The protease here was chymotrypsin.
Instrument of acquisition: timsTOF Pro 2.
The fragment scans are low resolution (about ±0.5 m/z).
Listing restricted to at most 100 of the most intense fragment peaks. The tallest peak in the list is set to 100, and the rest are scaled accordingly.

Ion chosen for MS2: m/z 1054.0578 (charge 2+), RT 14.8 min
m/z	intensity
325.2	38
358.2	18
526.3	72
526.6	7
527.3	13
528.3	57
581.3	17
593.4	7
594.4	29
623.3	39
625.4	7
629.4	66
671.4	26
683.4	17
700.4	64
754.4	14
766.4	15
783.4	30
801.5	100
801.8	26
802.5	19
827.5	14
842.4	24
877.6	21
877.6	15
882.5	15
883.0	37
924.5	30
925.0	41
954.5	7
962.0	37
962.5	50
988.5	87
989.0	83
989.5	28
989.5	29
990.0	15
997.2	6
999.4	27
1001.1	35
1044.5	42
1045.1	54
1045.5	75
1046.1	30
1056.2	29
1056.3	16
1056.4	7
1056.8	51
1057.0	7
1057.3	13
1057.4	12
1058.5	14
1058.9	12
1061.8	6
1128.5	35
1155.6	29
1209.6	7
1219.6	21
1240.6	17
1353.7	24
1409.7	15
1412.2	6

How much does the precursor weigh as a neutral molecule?
Neutral mass = 2 × (m/z − 1.00728) = 2106.101 Da.

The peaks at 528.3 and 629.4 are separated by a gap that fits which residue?
A residue mass of 101.0, that of threonine (T), matches the observed gap of 101.1.

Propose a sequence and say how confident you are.
AIGTGKTATPQQAQEVHEKL
Confidence: 0.99

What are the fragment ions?
mz,ion
526.3,y4
625.4,y5
754.4,y6
882.5,y7
1209.6,y10
883.0,y16^2
962.5,y18^2
528.3,b6
629.4,b7
700.4,b8
801.5,b9
1353.7,b14
988.5,b19^2
325.2,b4-H2O
683.4,b8-NH3
783.4,b9-H2O
924.5,b18^2 or y17-H2O^2
1045.5,precursor-H2O^2

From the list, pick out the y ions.
y4, y5, y6, y7, y10, y16 and y18.

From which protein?
Triosephosphate isomerase (TPI1, P60174), residues 170 to 189.

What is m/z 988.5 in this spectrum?
Ion: b19^2. m/z: 988.5. Corresponds to the first 19 residues (AIGTGKTATPQQAQEVHEK), charge 2+.